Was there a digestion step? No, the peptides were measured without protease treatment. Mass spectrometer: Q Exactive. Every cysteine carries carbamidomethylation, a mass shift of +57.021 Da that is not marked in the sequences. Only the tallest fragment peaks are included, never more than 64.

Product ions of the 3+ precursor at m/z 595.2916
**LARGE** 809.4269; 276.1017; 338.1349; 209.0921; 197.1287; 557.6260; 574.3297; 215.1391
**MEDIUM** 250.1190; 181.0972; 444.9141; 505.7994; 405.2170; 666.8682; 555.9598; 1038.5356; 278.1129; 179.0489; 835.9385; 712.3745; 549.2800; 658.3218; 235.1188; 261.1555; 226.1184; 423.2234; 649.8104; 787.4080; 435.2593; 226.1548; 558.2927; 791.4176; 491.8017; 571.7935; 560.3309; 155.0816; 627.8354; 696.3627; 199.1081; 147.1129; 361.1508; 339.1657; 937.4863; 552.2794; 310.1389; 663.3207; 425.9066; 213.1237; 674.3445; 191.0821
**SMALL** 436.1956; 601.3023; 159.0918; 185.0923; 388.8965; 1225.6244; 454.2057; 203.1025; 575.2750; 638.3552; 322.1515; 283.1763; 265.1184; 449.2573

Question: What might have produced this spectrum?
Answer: EPEINYTQPHSNINK - 99%

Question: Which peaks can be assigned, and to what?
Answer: [(809.4269, "y7"), (338.1349, "b3-18"), (209.0921, "b2-18"), (405.2170, "y7^2"), (1038.5356, "y9"), (712.3745, "y6"), (549.2800, "int(PHSNI)"), (658.3218, "y11^2"), (261.1555, "y2"), (649.8104, "y11-17^2"), (558.2927, "y5-17"), (791.4176, "y7-18"), (199.1081, "a2"), (147.1129, "y1"), (937.4863, "y8"), (552.2794, "y14^3"), (663.3207, "int(PHSNIN)"), (436.1956, "int(PHSN)"), (601.3023, "y10^2"), (322.1515, "int(PHS)")]